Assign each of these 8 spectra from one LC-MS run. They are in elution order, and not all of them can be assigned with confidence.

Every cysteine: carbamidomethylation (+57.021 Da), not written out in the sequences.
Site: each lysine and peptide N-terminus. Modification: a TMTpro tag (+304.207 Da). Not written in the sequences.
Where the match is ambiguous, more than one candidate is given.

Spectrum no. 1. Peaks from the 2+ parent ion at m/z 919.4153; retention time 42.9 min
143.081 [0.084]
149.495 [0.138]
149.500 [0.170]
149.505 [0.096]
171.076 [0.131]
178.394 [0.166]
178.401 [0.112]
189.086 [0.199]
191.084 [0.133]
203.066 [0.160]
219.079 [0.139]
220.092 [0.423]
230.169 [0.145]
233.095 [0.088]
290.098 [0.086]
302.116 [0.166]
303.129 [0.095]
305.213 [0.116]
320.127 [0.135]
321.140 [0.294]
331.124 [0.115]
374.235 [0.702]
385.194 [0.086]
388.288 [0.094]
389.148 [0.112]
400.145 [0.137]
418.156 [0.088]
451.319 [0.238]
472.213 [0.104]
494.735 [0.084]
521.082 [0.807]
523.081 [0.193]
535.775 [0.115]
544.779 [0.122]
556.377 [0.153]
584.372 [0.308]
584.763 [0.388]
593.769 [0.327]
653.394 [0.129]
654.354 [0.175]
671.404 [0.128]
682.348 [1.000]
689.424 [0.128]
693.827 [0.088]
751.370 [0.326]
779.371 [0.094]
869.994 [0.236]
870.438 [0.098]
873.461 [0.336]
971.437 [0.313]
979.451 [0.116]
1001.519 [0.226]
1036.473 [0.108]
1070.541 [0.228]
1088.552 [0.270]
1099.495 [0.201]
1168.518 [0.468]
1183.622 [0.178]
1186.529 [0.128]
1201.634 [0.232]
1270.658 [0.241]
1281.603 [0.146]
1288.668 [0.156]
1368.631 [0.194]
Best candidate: S[Phospho]PISSDQSLSMTSN - almost certain
Mods: phosphorylation on S1
Formula: C65[13C]7H122N17[15N]2O32PS
Bonds covered: 7 of 13
From protein: Mediator of RNA polymerase II transcription subunit 1 (MED1, Q15648)
Specificity: one end was not made by the enzyme
Residues whose order the peaks leave open: P2-I3, S4-D6, L9-M11, S13-N14
Interpreted peaks:
ion	m/z
b3+	682.348
b8-H2O+	1168.518
y2+	220.092
b6-H3PO4+	873.461
b4-H2O+	751.370
b6+	971.437
b3-H3PO4+	584.372
y3+	321.140
b8-H3PO4+	1088.552
b9-H3PO4+	1201.634
b7-H3PO4+	1001.519
b7+	1099.495
int TS	189.086
b10-H2O+	1368.631
a3+	654.354
int SMT-H2O	302.116
y2-NH3+	203.066
b10-H3PO4+	1288.668
b9-H2O+	1281.603
int SM	219.079
int SMT	320.127
int SM-CO	191.084
int TS-H2O	171.076
b4-H3PO4+	671.404
b8+	1186.529
intact tag	305.213
int SDQ	331.124
b1+	472.213
y3-H2O+	303.129
int MT	233.095
int SSDQ	418.156
int SSD	290.098

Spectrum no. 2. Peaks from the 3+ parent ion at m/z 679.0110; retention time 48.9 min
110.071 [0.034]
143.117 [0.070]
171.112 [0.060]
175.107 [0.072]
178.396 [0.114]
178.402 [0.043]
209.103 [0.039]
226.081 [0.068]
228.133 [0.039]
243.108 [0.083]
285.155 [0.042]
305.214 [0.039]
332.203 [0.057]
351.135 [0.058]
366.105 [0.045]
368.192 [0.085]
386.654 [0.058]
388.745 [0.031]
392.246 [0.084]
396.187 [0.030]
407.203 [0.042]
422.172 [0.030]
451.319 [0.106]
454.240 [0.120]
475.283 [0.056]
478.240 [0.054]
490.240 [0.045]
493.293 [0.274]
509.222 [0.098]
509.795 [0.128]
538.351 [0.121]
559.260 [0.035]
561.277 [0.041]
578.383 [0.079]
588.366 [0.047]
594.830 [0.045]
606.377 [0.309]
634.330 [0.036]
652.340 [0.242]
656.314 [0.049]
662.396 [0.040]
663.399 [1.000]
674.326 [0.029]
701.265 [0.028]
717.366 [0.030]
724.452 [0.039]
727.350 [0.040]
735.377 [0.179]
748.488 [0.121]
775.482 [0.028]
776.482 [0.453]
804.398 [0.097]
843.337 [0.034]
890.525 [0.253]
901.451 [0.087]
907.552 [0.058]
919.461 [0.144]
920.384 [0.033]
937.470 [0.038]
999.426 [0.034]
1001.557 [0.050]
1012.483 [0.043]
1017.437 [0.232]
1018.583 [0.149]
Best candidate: STIGLNQPST[Phospho]PTHAAGV - highly likely
Mods: phosphorylation on T10
Formula: C78[13C]7H141N22[15N]2O31P
Bonds covered: 11 of 16
From protein: Dual specificity mitogen-activated protein kinase kinase 1 (MAP2K1, Q02750)
Specificity: one end was not made by the enzyme
Residues whose order the peaks leave open: S9-T10, P11-T12, H13-A15, G16-V17
Interpreted peaks:
ion	m/z
b4+	663.399
b5+	776.482
b3+	606.377
b2+	493.293
b6+	890.525
y7+	652.340
y10+	1017.437
y8-H3PO4+	735.377
b7+	1018.583
y10-H3PO4+	919.461
a5+	748.488
y5+	454.240
y10++	509.222
y8-H3PO4++	368.192
b1+	392.246
int NQ	243.108
a3+	578.383
y2+	175.107
int IG-CO	143.117
int IG	171.112
b2-H2O+	475.283
int PTHAA	478.240
b7-NH3+	1001.557
b3-H2O+	588.366
int PST[Phospho]	366.105
int PTHA	407.203
int GLN	285.155
intact tag	305.214
int HA	209.103
y3-H2O+	228.133
y7-H2O+	634.330
H immonium	110.071
y10-H2O+	999.426
y9+	920.384
int PST[Phospho]PTH	701.265

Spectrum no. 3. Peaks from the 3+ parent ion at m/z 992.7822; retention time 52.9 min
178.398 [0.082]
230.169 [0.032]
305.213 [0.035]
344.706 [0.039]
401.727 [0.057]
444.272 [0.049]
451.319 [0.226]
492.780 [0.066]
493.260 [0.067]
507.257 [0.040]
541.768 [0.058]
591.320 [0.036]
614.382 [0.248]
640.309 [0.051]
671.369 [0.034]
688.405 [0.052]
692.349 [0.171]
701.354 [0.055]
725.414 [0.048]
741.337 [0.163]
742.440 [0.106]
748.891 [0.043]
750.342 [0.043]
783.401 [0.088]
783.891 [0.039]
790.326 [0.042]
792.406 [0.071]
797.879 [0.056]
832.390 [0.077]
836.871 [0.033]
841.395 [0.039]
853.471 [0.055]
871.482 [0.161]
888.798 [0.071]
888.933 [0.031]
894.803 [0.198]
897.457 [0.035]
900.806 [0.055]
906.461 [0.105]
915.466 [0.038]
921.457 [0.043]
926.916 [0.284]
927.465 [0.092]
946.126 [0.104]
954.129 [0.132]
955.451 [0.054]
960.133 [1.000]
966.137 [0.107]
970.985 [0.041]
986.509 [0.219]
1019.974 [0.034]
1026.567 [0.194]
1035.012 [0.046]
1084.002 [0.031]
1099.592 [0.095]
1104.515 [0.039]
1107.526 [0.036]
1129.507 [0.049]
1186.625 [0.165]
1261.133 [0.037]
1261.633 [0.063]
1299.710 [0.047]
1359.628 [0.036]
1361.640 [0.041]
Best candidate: RTGS[Phospho]NIS[Phospho]GAS[Phospho]SDISLDEQYK - about even; RTGS[Phospho]NIS[Phospho]GASS[Phospho]DISLDEQYK - less likely; RT[Phospho]GSNIS[Phospho]GAS[Phospho]SDISLDEQYK - less likely; RT[Phospho]GSNIS[Phospho]GASS[Phospho]DISLDEQYK - less likely
Same sequence; the site is what is uncertain.
From protein: Oxysterol-binding protein 1 (OSBP, P22059)
Interpreted peaks (first sequence):
ion	m/z
y2+	614.382
y1+	451.319
y5+	986.509
y7+	1186.625
y4+	871.482
y3+	742.440
y6+	1099.592
b7-H3PO4++	541.768
b5-H3PO4++	401.727
y4-H2O+	853.471
b4-H3PO4+	688.405
y3-NH3+	725.414
y8+	1299.710
b12-H3PO4++	790.326
b6++	507.257
b4-H3PO4++	344.706
intact tag	305.213

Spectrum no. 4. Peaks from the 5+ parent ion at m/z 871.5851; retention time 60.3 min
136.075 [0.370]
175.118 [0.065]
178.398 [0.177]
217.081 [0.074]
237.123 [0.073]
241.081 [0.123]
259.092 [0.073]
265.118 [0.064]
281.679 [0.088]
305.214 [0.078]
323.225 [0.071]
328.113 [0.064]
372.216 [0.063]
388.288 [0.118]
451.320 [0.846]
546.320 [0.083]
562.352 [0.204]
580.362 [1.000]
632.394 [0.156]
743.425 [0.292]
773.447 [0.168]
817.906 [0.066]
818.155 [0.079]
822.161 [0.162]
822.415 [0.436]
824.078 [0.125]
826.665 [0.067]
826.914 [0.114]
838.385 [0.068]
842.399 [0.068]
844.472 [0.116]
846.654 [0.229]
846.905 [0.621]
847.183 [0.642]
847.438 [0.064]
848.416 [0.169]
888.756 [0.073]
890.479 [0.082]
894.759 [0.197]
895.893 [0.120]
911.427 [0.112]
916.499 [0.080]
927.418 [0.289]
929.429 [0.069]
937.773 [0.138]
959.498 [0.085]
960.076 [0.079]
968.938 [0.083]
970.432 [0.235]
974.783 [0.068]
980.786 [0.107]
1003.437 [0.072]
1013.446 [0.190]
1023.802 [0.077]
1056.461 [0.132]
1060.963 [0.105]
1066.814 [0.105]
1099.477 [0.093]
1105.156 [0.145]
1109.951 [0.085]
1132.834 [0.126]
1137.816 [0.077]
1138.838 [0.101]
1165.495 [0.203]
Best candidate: VLDEEGS[Phospho]EREFDEDS[Phospho]DEKEEEEDTYEK picked at isotope +1 - almost certain
Mods: phosphorylation on S7 and phosphorylation on S15
Formula: C158[13C]21H275N35[15N]6O79P2
Bonds covered: 10 of 26
From protein: 17S U2 SnRNP complex component HTATSF1 (HTATSF1, O43719)
Residues whose order the peaks leave open: V1-D3, G6-F11, E13-K18
Interpreted peaks:
ion	m/z
y2+	580.362
y1+	451.320
b12-H3PO4++	846.905
Y immonium	136.075
y3+	743.425
y2-H2O+	562.352
b3+	632.394
int EE-H2O	241.081
b12++	895.893
y4+	844.472
b13-H3PO4++	911.427
y2-H2O++	281.679
y5+	959.498
b16-H3PO4++	1109.951
b14-H3PO4++	968.938
b5+	890.479
b18+++	960.076
intact tag	305.214
int DT	217.081
int EE	259.092
int TY-CO	237.123
b11++	838.385
int TY	265.118
y3++	372.216

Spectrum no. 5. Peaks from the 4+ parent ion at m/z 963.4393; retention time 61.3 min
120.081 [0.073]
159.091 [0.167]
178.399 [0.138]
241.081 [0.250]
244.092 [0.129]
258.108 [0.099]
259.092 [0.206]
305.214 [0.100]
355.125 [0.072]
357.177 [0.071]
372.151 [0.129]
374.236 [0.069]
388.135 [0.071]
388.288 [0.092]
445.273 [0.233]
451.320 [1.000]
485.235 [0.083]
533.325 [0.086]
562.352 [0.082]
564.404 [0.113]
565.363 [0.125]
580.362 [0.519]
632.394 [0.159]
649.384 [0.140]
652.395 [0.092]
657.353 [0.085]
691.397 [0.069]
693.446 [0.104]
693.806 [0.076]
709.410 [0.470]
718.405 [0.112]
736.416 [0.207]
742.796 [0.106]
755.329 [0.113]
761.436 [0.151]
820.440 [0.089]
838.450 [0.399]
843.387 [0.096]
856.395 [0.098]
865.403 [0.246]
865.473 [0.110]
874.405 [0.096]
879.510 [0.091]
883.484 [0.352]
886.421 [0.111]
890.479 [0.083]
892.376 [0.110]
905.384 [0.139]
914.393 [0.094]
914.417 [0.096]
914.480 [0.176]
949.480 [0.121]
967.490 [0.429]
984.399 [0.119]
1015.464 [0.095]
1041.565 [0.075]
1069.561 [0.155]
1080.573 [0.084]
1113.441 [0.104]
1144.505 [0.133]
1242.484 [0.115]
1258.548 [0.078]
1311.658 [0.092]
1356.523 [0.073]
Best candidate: S[Phospho]APDGGDEENQEQLQDQIAEGSSIEEEEK picked at isotope +1 - highly likely
Mods: phosphorylation on S1
Formula: C142[13C]14H248N37[15N]4O69P
Bonds covered: 12 of 28
From protein: WD repeat and FYVE domain-containing protein 3 (WDFY3, Q8IZQ1)
Residues whose order the peaks leave open: S1-D4, G5-D7, Q11-E20, G21-S23
Interpreted peaks:
ion	m/z
y1+	451.320
y2+	580.362
y3+	709.410
y5+	967.490
y4+	838.450
int EE-H2O	241.081
b2-H3PO4+	445.273
int EE	259.092
b9-H3PO4+	1144.505
int ENQ	372.151
int EN	244.092
y5-H2O+	949.480
b7+	984.399
b9+	1242.484
b4+	755.329
b7-H3PO4+	886.421
b8+	1113.441
intact tag	305.214
int QE	258.108
b8-H3PO4+	1015.464
y9+	1311.658
y4-H2O+	820.440
b4-H3PO4+	657.353
y6+	1080.573
int QLQD	485.235
y2-H2O+	562.352
b10-H3PO4+	1258.548
b10+	1356.523
int LQD	357.177
int EEE	388.135
y3-H2O+	691.397

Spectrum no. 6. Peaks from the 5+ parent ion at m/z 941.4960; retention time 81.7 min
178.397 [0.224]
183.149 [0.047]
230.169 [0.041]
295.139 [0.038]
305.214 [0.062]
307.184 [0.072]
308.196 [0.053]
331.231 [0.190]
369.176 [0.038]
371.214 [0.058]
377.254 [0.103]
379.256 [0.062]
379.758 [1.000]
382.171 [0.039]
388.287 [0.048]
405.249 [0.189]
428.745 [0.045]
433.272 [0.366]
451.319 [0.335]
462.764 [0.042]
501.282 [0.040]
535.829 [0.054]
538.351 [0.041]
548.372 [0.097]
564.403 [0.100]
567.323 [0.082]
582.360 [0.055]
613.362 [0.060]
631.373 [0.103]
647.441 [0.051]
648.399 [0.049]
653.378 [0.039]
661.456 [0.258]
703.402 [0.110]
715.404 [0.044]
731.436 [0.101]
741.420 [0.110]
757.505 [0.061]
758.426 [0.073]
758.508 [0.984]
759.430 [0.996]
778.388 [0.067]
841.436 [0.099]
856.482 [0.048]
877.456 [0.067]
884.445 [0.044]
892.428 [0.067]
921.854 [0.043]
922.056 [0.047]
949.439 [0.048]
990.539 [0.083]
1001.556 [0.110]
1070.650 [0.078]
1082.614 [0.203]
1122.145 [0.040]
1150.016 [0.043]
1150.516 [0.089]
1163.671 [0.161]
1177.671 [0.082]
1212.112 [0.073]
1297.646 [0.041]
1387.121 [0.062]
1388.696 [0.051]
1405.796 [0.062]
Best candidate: QPTQPPPLPAAEAEKPESSVSSATGDGNLS[Phospho]PSQPPLK picked at isotope +1 - about even; QPTQPPPLPAAEAEKPESSVS[Phospho]SATGDGNLSPSQPPLK picked at isotope +1 - less likely; QPTQPPPLPAAEAEKPESSVSS[Phospho]ATGDGNLSPSQPPLK picked at isotope +1 - less likely; QPTQPPPLPAAEAEKPES[Phospho]SVSSATGDGNLSPSQPPLK picked at isotope +1 - less likely
Same sequence; the site is what is uncertain.
Interpreted peaks (first sequence):
ion	m/z
y4++	379.758
b4+	759.430
y4+	758.508
b1+	433.272
y1+	451.319
y3+	661.456
b15++	1082.614
y3++	331.231
int PPPL	405.249
b8+	1163.671
b4-H2O+	741.420
b3+	631.373
a4+	731.436
y2+	564.403
y7+	1070.650
intact tag	305.214
b3-H2O+	613.362
y7++	535.829
int PPL	308.196
b5+	856.482
b16-H2O++	1122.145
int PAAE	369.176

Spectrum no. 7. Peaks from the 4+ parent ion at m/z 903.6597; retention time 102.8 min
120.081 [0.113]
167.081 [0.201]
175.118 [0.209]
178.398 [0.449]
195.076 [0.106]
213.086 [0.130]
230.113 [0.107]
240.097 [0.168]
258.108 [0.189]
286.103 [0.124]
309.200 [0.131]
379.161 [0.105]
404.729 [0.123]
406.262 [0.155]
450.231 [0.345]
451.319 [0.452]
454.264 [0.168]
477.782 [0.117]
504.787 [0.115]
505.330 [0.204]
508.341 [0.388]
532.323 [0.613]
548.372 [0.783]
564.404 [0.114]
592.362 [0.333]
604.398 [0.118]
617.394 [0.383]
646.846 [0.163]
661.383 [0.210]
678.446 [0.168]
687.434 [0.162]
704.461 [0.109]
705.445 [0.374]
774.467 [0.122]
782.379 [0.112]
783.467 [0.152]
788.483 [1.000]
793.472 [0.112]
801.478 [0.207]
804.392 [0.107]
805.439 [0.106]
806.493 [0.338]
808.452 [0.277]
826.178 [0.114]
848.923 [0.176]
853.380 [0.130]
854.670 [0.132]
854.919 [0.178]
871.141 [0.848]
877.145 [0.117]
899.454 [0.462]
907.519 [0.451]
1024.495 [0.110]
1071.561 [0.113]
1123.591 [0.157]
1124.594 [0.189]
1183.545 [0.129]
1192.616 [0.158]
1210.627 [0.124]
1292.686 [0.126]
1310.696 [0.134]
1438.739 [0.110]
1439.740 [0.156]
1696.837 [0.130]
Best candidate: TVSLTPS[Phospho]PTT[Phospho]QVETPDLVDHDNTS[Phospho]PLFR - less likely; TVSLTPS[Phospho]PT[Phospho]TQVETPDLVDHDNTS[Phospho]PLFR - less likely; TVSLTPS[Phospho]PTTQVET[Phospho]PDLVDHDNTS[Phospho]PLFR - less likely; TVSLT[Phospho]PS[Phospho]PTTQVETPDLVDHDNTS[Phospho]PLFR - less likely
Same sequence; the site is what is uncertain.
Interpreted peaks (first sequence):
ion	m/z
b5-H2O+	788.483
y4+	532.323
b4+	705.445
b5+	806.493
b3+	592.362
y1+	175.118
b2+	505.330
y15-H3PO4++	854.919
b4-H2O+	687.434
b1+	406.262
y14++	853.380
y10-H3PO4+	1183.545
F immonium	120.081
y14-H3PO4++	804.392

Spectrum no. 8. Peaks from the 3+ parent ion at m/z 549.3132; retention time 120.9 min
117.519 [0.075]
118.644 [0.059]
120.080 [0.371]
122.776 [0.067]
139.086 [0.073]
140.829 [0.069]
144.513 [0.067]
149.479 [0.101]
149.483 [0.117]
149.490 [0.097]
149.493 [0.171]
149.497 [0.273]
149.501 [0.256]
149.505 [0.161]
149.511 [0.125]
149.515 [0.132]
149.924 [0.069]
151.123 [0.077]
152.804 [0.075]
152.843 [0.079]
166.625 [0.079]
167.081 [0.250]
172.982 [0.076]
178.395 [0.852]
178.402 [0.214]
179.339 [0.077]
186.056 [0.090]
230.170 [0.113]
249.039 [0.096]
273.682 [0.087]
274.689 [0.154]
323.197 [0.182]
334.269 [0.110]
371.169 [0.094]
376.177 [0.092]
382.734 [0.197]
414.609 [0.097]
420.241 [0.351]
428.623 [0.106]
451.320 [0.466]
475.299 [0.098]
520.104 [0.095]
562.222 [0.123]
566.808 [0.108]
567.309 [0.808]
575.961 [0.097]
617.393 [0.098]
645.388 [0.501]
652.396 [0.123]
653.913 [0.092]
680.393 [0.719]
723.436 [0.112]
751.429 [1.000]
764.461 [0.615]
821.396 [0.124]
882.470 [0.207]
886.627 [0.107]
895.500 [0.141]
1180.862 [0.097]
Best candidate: DFLAMFS[Dehydrated]PK - highly likely
Mods: dehydration on S7
Formula: C66[13C]14H122N12[15N]4O18S
Bonds covered: 8 of 8
From protein: Leupaxin (LPXN, O60711)
Residues whose order the peaks leave open: none
Interpreted peaks:
ion	m/z
b4+	751.429
b2+	567.309
b3+	680.393
y4+	764.461
y1+	451.320
F immonium	120.080
b1+	420.241
int S[Dehydrated]P	167.081
b5+	882.470
y4++	382.734
y2++	274.689
y5+	895.500
a3+	652.396
a4+	723.436
y3+	617.393
int S[Dehydrated]P-CO	139.086

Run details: The sample analysed here came from Homo sapiens. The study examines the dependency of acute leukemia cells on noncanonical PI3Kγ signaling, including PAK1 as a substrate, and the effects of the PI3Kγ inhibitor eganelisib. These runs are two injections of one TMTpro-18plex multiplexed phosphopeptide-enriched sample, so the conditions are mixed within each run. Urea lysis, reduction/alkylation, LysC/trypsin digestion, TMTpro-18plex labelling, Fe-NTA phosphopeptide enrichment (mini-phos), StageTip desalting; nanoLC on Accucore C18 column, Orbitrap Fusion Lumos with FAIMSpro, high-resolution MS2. Digested with trypsin. Recorded with HCD fragmentation (instrument: Orbitrap Fusion Lumos).